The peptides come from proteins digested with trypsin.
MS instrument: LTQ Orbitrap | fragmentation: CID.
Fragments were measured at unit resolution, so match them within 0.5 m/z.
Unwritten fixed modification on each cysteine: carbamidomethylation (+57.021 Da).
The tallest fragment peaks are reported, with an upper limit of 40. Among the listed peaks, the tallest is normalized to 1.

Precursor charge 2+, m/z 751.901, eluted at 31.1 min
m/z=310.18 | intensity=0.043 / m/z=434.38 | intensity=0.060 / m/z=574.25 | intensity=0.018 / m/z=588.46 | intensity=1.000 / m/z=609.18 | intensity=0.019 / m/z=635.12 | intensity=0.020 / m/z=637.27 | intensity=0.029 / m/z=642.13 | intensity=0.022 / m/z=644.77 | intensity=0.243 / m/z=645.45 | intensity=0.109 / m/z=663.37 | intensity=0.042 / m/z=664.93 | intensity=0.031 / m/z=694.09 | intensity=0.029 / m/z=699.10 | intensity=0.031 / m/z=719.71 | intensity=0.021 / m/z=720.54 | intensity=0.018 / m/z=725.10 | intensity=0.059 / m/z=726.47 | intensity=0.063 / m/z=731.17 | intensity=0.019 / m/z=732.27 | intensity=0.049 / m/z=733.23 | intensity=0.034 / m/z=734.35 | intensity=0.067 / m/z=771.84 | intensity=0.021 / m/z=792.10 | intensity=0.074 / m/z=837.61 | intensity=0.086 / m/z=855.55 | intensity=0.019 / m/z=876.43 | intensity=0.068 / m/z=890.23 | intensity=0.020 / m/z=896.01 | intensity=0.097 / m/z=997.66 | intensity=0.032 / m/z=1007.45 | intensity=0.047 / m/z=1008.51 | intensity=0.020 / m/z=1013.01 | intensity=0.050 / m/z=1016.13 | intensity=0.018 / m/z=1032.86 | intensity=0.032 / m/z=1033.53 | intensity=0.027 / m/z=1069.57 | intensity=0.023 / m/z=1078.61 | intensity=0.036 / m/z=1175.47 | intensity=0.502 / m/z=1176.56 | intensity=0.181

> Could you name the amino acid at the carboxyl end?
Residue: lysine (K).

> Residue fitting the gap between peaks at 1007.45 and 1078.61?
Taking the difference yields 71.16, in agreement with alanine (A), residue mass 71.04.

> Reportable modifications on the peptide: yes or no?
Modifications to report: none.

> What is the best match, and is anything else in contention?
LTIPAMNVNDSVTK
Confidence in the match: firm, 99%
Next best: n/a

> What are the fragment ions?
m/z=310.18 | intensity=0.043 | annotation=b3-H2O / m/z=434.38 | intensity=0.060 | annotation=y4 / m/z=574.25 | intensity=0.018 | annotation=? / m/z=588.46 | intensity=1.000 | annotation=y11(2+) / m/z=609.18 | intensity=0.019 | annotation=? / m/z=635.12 | intensity=0.020 | annotation=? / m/z=637.27 | intensity=0.029 | annotation=? / m/z=642.13 | intensity=0.022 | annotation=? / m/z=644.77 | intensity=0.243 | annotation=y12(2+) / m/z=645.45 | intensity=0.109 | annotation=? / m/z=663.37 | intensity=0.042 | annotation=y6 / m/z=664.93 | intensity=0.031 | annotation=? / m/z=694.09 | intensity=0.029 | annotation=? / m/z=699.10 | intensity=0.031 | annotation=? / m/z=719.71 | intensity=0.021 | annotation=? / m/z=720.54 | intensity=0.018 | annotation=? / m/z=725.10 | intensity=0.059 | annotation=? / m/z=726.47 | intensity=0.063 | annotation=? / m/z=731.17 | intensity=0.019 | annotation=? / m/z=732.27 | intensity=0.049 | annotation=? / m/z=733.23 | intensity=0.034 | annotation=? / m/z=734.35 | intensity=0.067 | annotation=? / m/z=771.84 | intensity=0.021 | annotation=? / m/z=792.10 | intensity=0.074 | annotation=? / m/z=837.61 | intensity=0.086 | annotation=? / m/z=855.55 | intensity=0.019 | annotation=? / m/z=876.43 | intensity=0.068 | annotation=y8 / m/z=890.23 | intensity=0.020 | annotation=? / m/z=896.01 | intensity=0.097 | annotation=? / m/z=997.66 | intensity=0.032 | annotation=? / m/z=1007.45 | intensity=0.047 | annotation=y9 / m/z=1008.51 | intensity=0.020 | annotation=y9 iso1 / m/z=1013.01 | intensity=0.050 | annotation=? / m/z=1016.13 | intensity=0.018 | annotation=? / m/z=1032.86 | intensity=0.032 | annotation=? / m/z=1033.53 | intensity=0.027 | annotation=? / m/z=1069.57 | intensity=0.023 | annotation=b10 / m/z=1078.61 | intensity=0.036 | annotation=y10 / m/z=1175.47 | intensity=0.502 | annotation=y11 / m/z=1176.56 | intensity=0.181 | annotation=y11 iso1

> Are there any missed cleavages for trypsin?
Missed cleavages: none.

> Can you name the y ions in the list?
y4, y6, y8, y9, y10, y11 and y12.

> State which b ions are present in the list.
b10.

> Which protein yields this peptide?
Adenosylhomocysteinase (Tb11.01.1350, Q383X0), residues 172 to 185.